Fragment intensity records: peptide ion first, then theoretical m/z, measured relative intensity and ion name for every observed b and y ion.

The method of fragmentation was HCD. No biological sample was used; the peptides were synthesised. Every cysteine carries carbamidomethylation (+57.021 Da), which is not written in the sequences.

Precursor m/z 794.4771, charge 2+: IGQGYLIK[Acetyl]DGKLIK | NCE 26
productMz=1441.841 int=19 label=b13
productMz=1328.757 int=15 label=b12
productMz=1289.783 int=64 label=y11
productMz=1069.698 int=95 label=y9
productMz=956.614 int=90 label=y8
productMz=843.530 int=96 label=y7
productMz=737.935 int=100 label=y13^2
productMz=709.424 int=49 label=y12^2
productMz=673.424 int=18 label=y6
productMz=664.882 int=39 label=b12^2
productMz=632.340 int=22 label=b6
productMz=558.397 int=29 label=y5
productMz=299.171 int=12 label=b3
productMz=260.197 int=17 label=y2
productMz=147.113 int=22 label=y1

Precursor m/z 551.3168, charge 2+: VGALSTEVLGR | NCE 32
productMz=1002.558 int=23 label=y10
productMz=945.536 int=9 label=y9
productMz=874.499 int=23 label=y8
productMz=761.415 int=100 label=y7
productMz=674.383 int=35 label=y6
productMz=573.336 int=17 label=y5
productMz=444.293 int=15 label=y4
productMz=437.753 int=1 label=y8^2
productMz=428.250 int=2 label=b5
productMz=345.224 int=9 label=y3
productMz=341.218 int=6 label=b4
productMz=232.140 int=11 label=y2
productMz=228.134 int=68 label=b3
productMz=175.119 int=3 label=y1
productMz=157.097 int=35 label=b2

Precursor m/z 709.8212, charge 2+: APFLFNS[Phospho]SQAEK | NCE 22
productMz=1272.530 int=17 label=b11
productMz=1250.545 int=29 label=y10
productMz=1103.477 int=55 label=y9
productMz=990.393 int=100 label=y8
productMz=843.324 int=47 label=y7
productMz=729.281 int=20 label=y6
productMz=674.303 int=81 label=y11^2
productMz=625.776 int=52 label=y10^2
productMz=576.318 int=24 label=b5
productMz=562.283 int=7 label=y5
productMz=429.250 int=41 label=b4
productMz=347.193 int=20 label=y3
productMz=316.166 int=43 label=b3
productMz=276.155 int=17 label=y2
productMz=169.097 int=17 label=b2
productMz=147.113 int=29 label=y1

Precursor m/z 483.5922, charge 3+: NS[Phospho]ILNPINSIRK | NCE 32
productMz=941.553 int=6 label=y8
productMz=827.510 int=22 label=y7
productMz=730.457 int=6 label=y6
productMz=719.312 int=3 label=b6
productMz=622.260 int=14 label=b5
productMz=617.373 int=100 label=y5
productMz=527.822 int=14 label=y9^2
productMz=508.217 int=3 label=b4
productMz=503.330 int=11 label=y4
productMz=471.280 int=19 label=y8^2
productMz=416.298 int=2 label=y3
productMz=414.259 int=33 label=y7^2
productMz=395.133 int=3 label=b3
productMz=309.190 int=2 label=y5^2
productMz=303.214 int=1 label=y2
productMz=282.049 int=4 label=b2
productMz=147.113 int=1 label=y1

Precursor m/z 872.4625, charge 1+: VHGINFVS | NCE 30
productMz=773.394 int=18 label=y7
productMz=767.420 int=70 label=b7
productMz=668.352 int=100 label=b6
productMz=521.283 int=29 label=b5
productMz=407.240 int=41 label=b4
productMz=294.156 int=90 label=b3
productMz=237.135 int=57 label=b2

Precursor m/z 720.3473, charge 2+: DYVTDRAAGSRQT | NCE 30
productMz=1036.469 int=2 label=b10
productMz=892.416 int=3 label=b8
productMz=821.379 int=1 label=b7
productMz=750.342 int=4 label=b6
productMz=690.353 int=9 label=y7
productMz=662.834 int=100 label=y12^2
productMz=660.818 int=10 label=b12^2
productMz=619.316 int=3 label=y6
productMz=596.789 int=20 label=b11^2
productMz=581.302 int=2 label=y11^2
productMz=548.279 int=4 label=y5
productMz=531.768 int=1 label=y10^2
productMz=481.244 int=1 label=y9^2
productMz=479.214 int=2 label=b4
productMz=423.731 int=50 label=y8^2
productMz=378.166 int=4 label=b3
productMz=279.098 int=13 label=b2
productMz=248.124 int=2 label=y2

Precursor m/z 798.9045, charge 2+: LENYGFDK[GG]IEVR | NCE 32
productMz=1354.675 int=22 label=y10
productMz=1240.632 int=30 label=y9
productMz=1077.569 int=100 label=y8
productMz=1020.547 int=31 label=y7
productMz=873.479 int=37 label=y6
productMz=758.452 int=27 label=y5
productMz=742.362 int=8 label=y11^2
productMz=620.820 int=12 label=y9^2
productMz=516.314 int=16 label=y4
productMz=510.777 int=6 label=y7^2
productMz=403.230 int=22 label=y3
productMz=357.177 int=31 label=b3
productMz=274.187 int=27 label=y2
productMz=243.134 int=29 label=b2
productMz=175.119 int=16 label=y1

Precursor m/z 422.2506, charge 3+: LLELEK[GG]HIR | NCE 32
productMz=1038.569 int=22 label=y7
productMz=977.541 int=11 label=b7
productMz=909.526 int=74 label=y6
productMz=796.442 int=100 label=y5
productMz=667.400 int=71 label=y4
productMz=576.330 int=46 label=y8^2
productMz=519.788 int=48 label=y7^2
productMz=455.267 int=64 label=y6^2
productMz=425.262 int=89 label=y3
productMz=398.725 int=22 label=y5^2
productMz=356.218 int=17 label=b3
productMz=334.204 int=31 label=y4^2
productMz=288.203 int=61 label=y2
productMz=227.175 int=52 label=b2
productMz=175.119 int=72 label=y1